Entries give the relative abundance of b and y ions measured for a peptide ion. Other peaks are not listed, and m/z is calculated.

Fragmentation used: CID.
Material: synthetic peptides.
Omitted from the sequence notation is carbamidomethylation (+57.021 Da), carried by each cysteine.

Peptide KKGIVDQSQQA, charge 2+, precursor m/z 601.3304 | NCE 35
218.11 / 70 y2
257.20 / 50 b2
314.22 / 40 b3
346.17 / 20 y3
385.23 / 30 b7++
427.30 / 130 b4
428.75 / 30 b8++
433.20 / 100 y4
492.78 / 120 b9++
526.37 / 350 b5
537.28 / 90 y10++
556.81 / 1000 b10++
561.26 / 310 y5
641.40 / 510 b6
676.29 / 130 y6
769.46 / 210 b7
775.36 / 80 y7
856.49 / 160 b8
888.44 / 30 y8
945.46 / 40 y9
984.55 / 390 b9
1073.56 / 70 y10

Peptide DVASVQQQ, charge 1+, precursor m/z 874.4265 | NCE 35
275.14 / 80 y2
286.14 / 70 b3
373.17 / 80 b4
403.19 / 590 y3
472.24 / 200 b5
502.26 / 190 y4
589.29 / 370 y5
600.30 / 340 b6
660.33 / 450 y6
728.36 / 1000 b7
759.40 / 30 y7

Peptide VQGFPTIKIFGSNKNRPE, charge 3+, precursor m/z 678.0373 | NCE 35
228.13 / 30 b2
285.16 / 20 b3
432.22 / 20 b4
515.26 / 10 y4
643.35 / 10 y5
645.35 / 80 y11++
752.42 / 20 y13++
757.40 / 20 y6
759.43 / 20 b14++
800.94 / 540 y14++
874.48 / 60 y15++
894.50 / 70 b16++
901.45 / 20 y8
902.99 / 1000 y16++
943.03 / 20 b17++
967.02 / 10 y17++